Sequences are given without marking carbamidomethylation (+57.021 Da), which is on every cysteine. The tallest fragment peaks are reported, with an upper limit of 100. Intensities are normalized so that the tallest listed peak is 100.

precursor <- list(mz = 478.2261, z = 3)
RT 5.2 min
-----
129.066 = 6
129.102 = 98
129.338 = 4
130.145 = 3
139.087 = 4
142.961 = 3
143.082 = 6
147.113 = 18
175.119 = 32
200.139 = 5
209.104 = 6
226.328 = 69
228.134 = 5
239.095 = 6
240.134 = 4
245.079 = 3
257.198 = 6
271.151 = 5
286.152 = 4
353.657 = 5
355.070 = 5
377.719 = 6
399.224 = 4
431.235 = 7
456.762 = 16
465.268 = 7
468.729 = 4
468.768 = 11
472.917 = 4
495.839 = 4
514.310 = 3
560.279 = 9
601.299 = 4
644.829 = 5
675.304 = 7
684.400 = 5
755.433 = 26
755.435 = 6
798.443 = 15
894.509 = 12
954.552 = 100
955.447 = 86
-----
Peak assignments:
  129.10 b2²⁺
  175.12 y1
  257.20 b2
  286.15 y2-NH3
  431.24 y3
  560.28 y4
  675.30 y5
Best candidate: KKDQEEDEQQR
Assignment confidence: very strong
Alternative assignments: nothing close
Modifications: none
Formula: C56H93N19O25
Calculated mass: 1431.6590 Da
Precursor error: -1.8 ppm
Backbone bonds with an ion: 5 of 10
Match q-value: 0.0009
Organism: Rattus norvegicus
Observed mass: 1431.656 Da

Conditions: The biological source of the sample is Rattus norvegicus. Sample conditions: strain: Brown Norway; material: visual cortex. The digest was prepared with trypsin. MS/MS acquired on Orbitrap Exploris 480.